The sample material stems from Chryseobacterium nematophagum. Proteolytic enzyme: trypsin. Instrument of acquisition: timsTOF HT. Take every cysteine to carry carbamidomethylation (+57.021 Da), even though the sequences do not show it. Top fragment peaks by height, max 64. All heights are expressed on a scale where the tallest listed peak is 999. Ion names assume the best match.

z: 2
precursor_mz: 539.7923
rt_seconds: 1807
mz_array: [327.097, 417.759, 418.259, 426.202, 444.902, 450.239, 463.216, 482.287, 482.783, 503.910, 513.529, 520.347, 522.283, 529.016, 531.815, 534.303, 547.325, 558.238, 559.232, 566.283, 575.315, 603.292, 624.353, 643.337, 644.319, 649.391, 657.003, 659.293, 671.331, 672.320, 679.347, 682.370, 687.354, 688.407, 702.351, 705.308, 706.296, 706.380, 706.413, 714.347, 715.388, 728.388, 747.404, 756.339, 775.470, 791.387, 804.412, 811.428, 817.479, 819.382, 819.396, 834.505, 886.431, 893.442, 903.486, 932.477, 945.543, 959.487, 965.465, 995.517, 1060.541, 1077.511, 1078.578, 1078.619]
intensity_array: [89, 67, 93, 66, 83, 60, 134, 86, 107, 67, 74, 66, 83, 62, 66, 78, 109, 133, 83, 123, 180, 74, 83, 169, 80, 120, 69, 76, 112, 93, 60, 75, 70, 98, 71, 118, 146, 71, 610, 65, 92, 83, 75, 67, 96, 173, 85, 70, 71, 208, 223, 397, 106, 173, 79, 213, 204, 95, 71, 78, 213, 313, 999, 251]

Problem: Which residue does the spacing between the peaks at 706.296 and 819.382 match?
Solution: The gap amounts to 113.086; the matching residue is leucine or isoleucine (L/I) at residue mass 113.084.

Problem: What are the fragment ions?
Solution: 520.347 [y4] | 649.391 [y5 +E] | 706.413 [y6 +G] | 834.505 [y7 +K] | 417.759 [y7(2+)] | 482.287 [y8(2+) +E] | 559.232 [b5] | 706.296 [b6 +F] | 819.382 [b7 +L] | 932.477 [b8 +I] | 688.407 [y6-H2O] | 817.479 [y7-NH3] | 945.543 [y8-H2O] | 791.387 [a7] | 1078.578 [p]

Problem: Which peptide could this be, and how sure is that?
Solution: DEKGEFLIK
Posterior probability: 99%

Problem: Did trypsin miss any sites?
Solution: 1 altogether: after K3.

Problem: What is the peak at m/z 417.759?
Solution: Assignment for m/z 417.759: y7(2+), i.e. the last 7 residues (KGEFLIK), charge 2+.